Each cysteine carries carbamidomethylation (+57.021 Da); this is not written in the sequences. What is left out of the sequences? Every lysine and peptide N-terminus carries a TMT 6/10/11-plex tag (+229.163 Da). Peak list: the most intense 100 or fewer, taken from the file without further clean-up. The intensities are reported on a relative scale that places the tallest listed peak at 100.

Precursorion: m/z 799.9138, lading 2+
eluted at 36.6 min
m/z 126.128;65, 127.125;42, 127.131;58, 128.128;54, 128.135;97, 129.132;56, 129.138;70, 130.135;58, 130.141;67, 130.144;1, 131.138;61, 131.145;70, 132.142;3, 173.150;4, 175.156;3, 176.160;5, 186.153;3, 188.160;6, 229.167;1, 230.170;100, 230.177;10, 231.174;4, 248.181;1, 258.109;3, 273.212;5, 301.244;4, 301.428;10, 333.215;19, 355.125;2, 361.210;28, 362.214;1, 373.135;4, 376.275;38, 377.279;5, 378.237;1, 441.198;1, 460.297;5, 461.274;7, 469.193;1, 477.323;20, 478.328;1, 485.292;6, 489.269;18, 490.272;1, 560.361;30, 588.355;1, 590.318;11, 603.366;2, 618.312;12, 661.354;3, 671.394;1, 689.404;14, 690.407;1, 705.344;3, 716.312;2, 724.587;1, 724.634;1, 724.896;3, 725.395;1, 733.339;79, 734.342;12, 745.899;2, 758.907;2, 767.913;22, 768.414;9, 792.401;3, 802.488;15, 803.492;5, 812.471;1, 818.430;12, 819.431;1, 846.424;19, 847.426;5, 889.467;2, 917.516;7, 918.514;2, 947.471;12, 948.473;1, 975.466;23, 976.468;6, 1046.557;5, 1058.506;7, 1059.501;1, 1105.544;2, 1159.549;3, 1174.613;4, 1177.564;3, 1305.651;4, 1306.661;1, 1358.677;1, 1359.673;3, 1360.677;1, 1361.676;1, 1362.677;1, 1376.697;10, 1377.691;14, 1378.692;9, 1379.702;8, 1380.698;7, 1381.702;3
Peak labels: y1 376.275; y2 477.323; b1 361.210; b2 489.269; b3 618.312; b4 733.339; b5 846.424; b6 975.466; y2-NH3 460.297; y3-CH4SO 560.361; y4-CH4SO 689.404; y5-CH4SO 802.488; y6-CH4SO 917.516; y7-CH4SO 1046.557; y8-CH4SO 1174.613; b4-NH3 716.312; b7-CH4SO 1058.506; b8-CH4SO 1159.549; a1 333.215; a2 461.274; a3 590.318; a4 705.344; a5 818.430; a6 947.471; parent-CH4SO 2+ 767.913; internal QE 258.109; internal QED-H2O 355.125; internal QED 373.135; cleaved tag 230.170; tag reporter 126.128; tag reporter 127.125; tag reporter 127.131; tag reporter 128.128; tag reporter 128.135; tag reporter 129.132; tag reporter 129.138; tag reporter 130.135; tag reporter 130.141; tag reporter 130.144; tag reporter 131.138; tag reporter 131.145; tag reporter M+1 132.142; cleaved tag M+1 231.174; b1 M+1 362.214; y1 M+1 377.279; y2 M+1 478.328; b2 M+1 490.272; y4-CH4SO M+1 690.407; b4 M+1 734.342; parent-CH4SO 2+ M+1 768.414; y5-CH4SO M+1 803.492; a5 M+1 819.431; b5 M+1 847.426; y6-CH4SO M+1 918.514; a6 M+1 948.473; b6 M+1 976.468; b7-CH4SO M+1 1059.501
Proposed sequence: MQEDIEM(+15.99)TK, probability 99%
Modified residues: oxidation on M7; Mass error: +2.1 ppm; Backbone bonds with an ion: 8 of 8; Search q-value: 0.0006; Precursor neutral mass: 1597.813 Da

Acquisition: Material from Mus musculus was analysed. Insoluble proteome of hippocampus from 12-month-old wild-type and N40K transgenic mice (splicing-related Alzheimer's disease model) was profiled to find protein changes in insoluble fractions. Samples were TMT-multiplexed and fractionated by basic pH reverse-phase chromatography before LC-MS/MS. Hippocampus extracted with RIPA; insoluble pellet in 8 M urea/2% SDS, in-gel digestion, TMT labeling, basic pH RP-HPLC into 80 fractions, 2.5 h C18 nanoLC gradient, Q Exactive HF data-dependent MS/MS. Conditions of this sample: run type: fraction series; material: hippocampus; time: 12 months of age; extract: RIPA-insoluble fraction (8 M urea, 2% SDS); tmt mix: wild type and N40K transgenic; fraction: 32. The proteins had been digested by trypsin. Note that the data were acquired on Q Exactive HF with HCD fragmentation.